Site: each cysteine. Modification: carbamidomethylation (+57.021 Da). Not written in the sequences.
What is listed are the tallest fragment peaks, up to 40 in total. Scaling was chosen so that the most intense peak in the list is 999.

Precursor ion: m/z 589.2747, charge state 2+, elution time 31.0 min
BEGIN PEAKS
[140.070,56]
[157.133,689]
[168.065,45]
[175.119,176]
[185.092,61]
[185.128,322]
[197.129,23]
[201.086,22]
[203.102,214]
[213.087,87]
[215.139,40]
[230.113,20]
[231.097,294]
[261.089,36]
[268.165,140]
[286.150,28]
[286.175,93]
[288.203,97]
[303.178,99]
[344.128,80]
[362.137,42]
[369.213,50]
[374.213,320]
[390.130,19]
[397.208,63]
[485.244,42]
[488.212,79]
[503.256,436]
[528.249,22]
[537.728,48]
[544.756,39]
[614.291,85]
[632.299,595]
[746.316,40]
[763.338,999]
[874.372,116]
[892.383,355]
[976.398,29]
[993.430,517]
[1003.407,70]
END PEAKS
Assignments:
mz,ion
175.119,y1 +R
303.178,y2 +Q
374.213,y3 +A
503.256,y4 +E
632.299,y5 +E
763.338,y6 +M
892.383,y7 +Q[Deamidated]
993.430,y8 +T
185.128,b2 +AL
286.175,b3 +T
286.150,y2-NH3
485.244,y4-H2O
614.291,y5-H2O
746.316,y6-NH3
874.372,y7-H2O
976.398,y8-NH3
488.212,y8-H2O++
544.756,y9-H2O++
268.165,b3-H2O
397.208,b4-H2O
528.249,b5-H2O
157.133,a2
197.129,internal LT-H2O
201.086,internal EA
203.102,internal TQ[Deamidated]-CO
213.087,internal TQ[Deamidated]-H2O
215.139,internal LT
231.097,internal TQ[Deamidated]
261.089,internal Q[Deamidated]M
344.128,internal TQ[Deamidated]M-H2O
362.137,internal TQ[Deamidated]M
390.130,internal Q[Deamidated]ME
Proposed sequence: ALTQ[Deamidated]MEEAQR - good
Calculated mass: 1176.5445 Da; Source protein: Outer kinetochore KNL1 complex subunit ZWINT (ZWINT, O95229); Position in protein: 117-126; Precursor neutral mass: 1176.535 Da

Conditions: Sample organism: Homo sapiens. Peptides were produced with trypsin as the protease. Fragmentation used: HCD.